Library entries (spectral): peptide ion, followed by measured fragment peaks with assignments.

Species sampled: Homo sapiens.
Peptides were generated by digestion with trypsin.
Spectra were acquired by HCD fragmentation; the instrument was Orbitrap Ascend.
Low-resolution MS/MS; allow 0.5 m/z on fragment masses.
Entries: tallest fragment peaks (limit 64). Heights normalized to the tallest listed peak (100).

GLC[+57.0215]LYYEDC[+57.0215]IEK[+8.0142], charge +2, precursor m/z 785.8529
136.05:16 Y immonium; 137.14:17 y1-H2O; 143.00:14; 155.08:18 y1; 171.10:12 b2
175.01:14; 183.11:11; 185.09:21; 240.09:28; 246.07:51
274.14:21; 284.05:15 y2; 303.19:24 a3; 304.07:11; 331.13:58 b3
343.21:12; 354.10:13; 355.07:12; 365.12:11; 390.21:15
409.17:11; 411.19:13; 413.24:18; 415.15:11; 444.14:20 b4
446.20:14; 486.45:14; 493.31:14; 508.42:12; 518.14:16
544.37:11; 557.36:27 y4; 571.36:13; 572.52:11; 579.72:20
607.36:13 b5; 619.34:11; 629.25:11; 661.50:30; 665.09:11
672.36:43 y5; 675.98:18; 681.37:12; 686.48:11; 755.66:13
768.04:28; 777.06:22 precursor-H2O++; 801.41:23 y6; 806.40:11; 964.48:74 y7
1027.75:13; 1051.68:14; 1052.70:21; 1081.64:17; 1127.49:100 y8
1128.50:12 y8 isotope; 1137.55:11; 1138.67:11; 1139.53:28; 1140.68:18
1149.70:12; 1184.67:11; 1240.47:54 y9; 1400.41:12
Match probability: 99%